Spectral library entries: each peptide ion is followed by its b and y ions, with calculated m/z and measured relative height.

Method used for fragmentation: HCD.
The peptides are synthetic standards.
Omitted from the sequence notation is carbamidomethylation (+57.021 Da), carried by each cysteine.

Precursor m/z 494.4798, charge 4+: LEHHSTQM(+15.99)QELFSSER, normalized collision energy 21
m/z 175.119; rel_int 2; ann y1
m/z 239.616; rel_int 5; ann y4++
m/z 243.134; rel_int 2; ann b2
m/z 304.162; rel_int 2; ann y2
m/z 313.151; rel_int 13; ann y5++
m/z 369.693; rel_int 2; ann y6++
m/z 370.166; rel_int 4; ann b9+++
m/z 391.194; rel_int 13; ann y3
m/z 413.180; rel_int 26; ann b10+++
m/z 417.199; rel_int 2; ann b7++
m/z 450.875; rel_int 2; ann b11+++
m/z 478.226; rel_int 51; ann y4
m/z 490.716; rel_int 9; ann b8++
m/z 528.909; rel_int 2; ann b13+++
m/z 554.746; rel_int 23; ann b9++
m/z 619.267; rel_int 100; ann b10++
m/z 625.294; rel_int 58; ann y5
m/z 675.809; rel_int 45; ann b11++
m/z 738.378; rel_int 11; ann y6
m/z 749.343; rel_int 5; ann b12++
m/z 980.425; rel_int 1; ann b8

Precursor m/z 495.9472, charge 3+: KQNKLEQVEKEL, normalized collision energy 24
m/z 132.102; rel_int 33; ann y1
m/z 613.349; rel_int 33; ann b10++
m/z 677.870; rel_int 33; ann b11++
m/z 679.370; rel_int 100; ann y11++

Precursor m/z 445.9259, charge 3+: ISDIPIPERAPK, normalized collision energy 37
m/z 147.113; rel_int 1; ann y1
m/z 201.123; rel_int 17; ann b2
m/z 244.166; rel_int 3; ann y2
m/z 315.203; rel_int 1; ann y3
m/z 316.150; rel_int 13; ann b3
m/z 349.203; rel_int 19; ann y6++
m/z 405.745; rel_int 1; ann y7++
m/z 429.234; rel_int 2; ann b4
m/z 471.304; rel_int 6; ann y4
m/z 600.346; rel_int 4; ann y5
m/z 697.399; rel_int 100; ann y6
m/z 810.483; rel_int 6; ann y7
m/z 907.536; rel_int 31; ann y8

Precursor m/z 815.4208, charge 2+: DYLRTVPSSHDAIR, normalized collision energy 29
m/z 175.119; rel_int 17; ann y1
m/z 279.098; rel_int 5; ann b2
m/z 359.240; rel_int 41; ann y3
m/z 392.182; rel_int 2; ann b3
m/z 474.267; rel_int 2; ann y4
m/z 548.283; rel_int 6; ann b4
m/z 611.326; rel_int 2; ann y5
m/z 619.834; rel_int 2; ann y11++
m/z 636.304; rel_int 12; ann b11++
m/z 649.330; rel_int 2; ann b5
m/z 671.823; rel_int 13; ann b12++
m/z 676.376; rel_int 3; ann y12++
m/z 728.365; rel_int 6; ann b13++
m/z 748.399; rel_int 5; ann b6
m/z 757.907; rel_int 100; ann y13++
m/z 785.390; rel_int 9; ann y7
m/z 882.443; rel_int 21; ann y8
m/z 932.484; rel_int 1; ann b8
m/z 981.511; rel_int 5; ann y9
m/z 1019.516; rel_int 2; ann b9
m/z 1082.559; rel_int 9; ann y10
m/z 1156.575; rel_int 3; ann b10
m/z 1271.601; rel_int 19; ann b11
m/z 1342.639; rel_int 2; ann b12
m/z 1455.723; rel_int 4; ann b13

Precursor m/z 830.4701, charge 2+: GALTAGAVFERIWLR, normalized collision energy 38
m/z 129.066; rel_int 5; ann b2
m/z 175.119; rel_int 100; ann y1
m/z 242.150; rel_int 37; ann b3
m/z 288.203; rel_int 11; ann y2
m/z 343.198; rel_int 26; ann b4
m/z 414.235; rel_int 5; ann b5
m/z 474.282; rel_int 16; ann y3
m/z 542.293; rel_int 11; ann b7
m/z 559.827; rel_int 5; ann y8++
m/z 587.366; rel_int 21; ann y4
m/z 595.346; rel_int 5; ann y9++
m/z 623.856; rel_int 11; ann y10++
m/z 659.375; rel_int 16; ann y11++
m/z 709.899; rel_int 21; ann y12++
m/z 743.468; rel_int 11; ann y5
m/z 766.441; rel_int 16; ann y13++
m/z 1073.574; rel_int 11; ann b11
m/z 1186.658; rel_int 21; ann b12
m/z 1246.705; rel_int 11; ann y10
m/z 1317.743; rel_int 11; ann y11
m/z 1372.737; rel_int 11; ann b13
m/z 1418.790; rel_int 5; ann y12
m/z 1485.821; rel_int 11; ann b14

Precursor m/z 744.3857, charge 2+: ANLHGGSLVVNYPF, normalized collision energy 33
m/z 166.086; rel_int 14; ann y1
m/z 186.087; rel_int 1; ann b2
m/z 263.139; rel_int 100; ann y2
m/z 425.233; rel_int 2; ann b9++
m/z 426.202; rel_int 6; ann y3
m/z 436.230; rel_int 7; ann b4
m/z 474.767; rel_int 1; ann b10++
m/z 493.252; rel_int 3; ann b5
m/z 550.273; rel_int 2; ann b6
m/z 613.320; rel_int 3; ann b12++
m/z 637.305; rel_int 5; ann b7
m/z 750.389; rel_int 13; ann b8
m/z 849.458; rel_int 26; ann b9
m/z 948.526; rel_int 13; ann b10
m/z 1062.569; rel_int 25; ann b11
m/z 1225.632; rel_int 15; ann b12

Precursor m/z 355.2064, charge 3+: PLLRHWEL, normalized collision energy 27
m/z 132.102; rel_int 58; ann y1
m/z 211.144; rel_int 14; ann b2
m/z 240.668; rel_int 2; ann b4++
m/z 309.198; rel_int 61; ann b5++
m/z 324.228; rel_int 4; ann b3
m/z 402.237; rel_int 49; ann b6++
m/z 427.238; rel_int 13; ann y6++
m/z 466.759; rel_int 32; ann b7++
m/z 480.329; rel_int 37; ann b4
m/z 483.780; rel_int 14; ann y7++
m/z 617.388; rel_int 100; ann b5
m/z 740.384; rel_int 7; ann y5
m/z 803.468; rel_int 21; ann b6
m/z 853.468; rel_int 7; ann y6

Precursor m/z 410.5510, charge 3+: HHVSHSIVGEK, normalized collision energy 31
m/z 147.113; rel_int 42; ann y1
m/z 275.125; rel_int 49; ann b2
m/z 276.155; rel_int 14; ann y2
m/z 299.646; rel_int 26; ann b5++
m/z 333.177; rel_int 48; ann y3
m/z 343.162; rel_int 100; ann b6++
m/z 399.704; rel_int 11; ann b7++
m/z 432.245; rel_int 48; ann y4
m/z 461.226; rel_int 17; ann b4
m/z 545.329; rel_int 23; ann y5
m/z 632.361; rel_int 42; ann y6
m/z 685.316; rel_int 11; ann b6
m/z 856.452; rel_int 12; ann y8

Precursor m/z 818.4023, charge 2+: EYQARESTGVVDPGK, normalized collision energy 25
m/z 147.113; rel_int 2; ann y1
m/z 204.134; rel_int 4; ann y2
m/z 301.187; rel_int 100; ann y3
m/z 416.214; rel_int 9; ann y4
m/z 515.282; rel_int 3; ann y5
m/z 753.881; rel_int 3; ann y14++
m/z 1022.454; rel_int 1; ann b9
m/z 1121.522; rel_int 5; ann b10
m/z 1220.591; rel_int 10; ann b11
m/z 1335.618; rel_int 69; ann b12
m/z 1489.692; rel_int 1; ann b14

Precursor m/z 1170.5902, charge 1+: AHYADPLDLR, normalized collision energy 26
m/z 175.119; rel_int 2; ann y1
m/z 288.203; rel_int 45; ann y2
m/z 558.231; rel_int 2; ann b5
m/z 613.367; rel_int 100; ann y5
m/z 883.394; rel_int 8; ann b8
m/z 996.479; rel_int 3; ann b9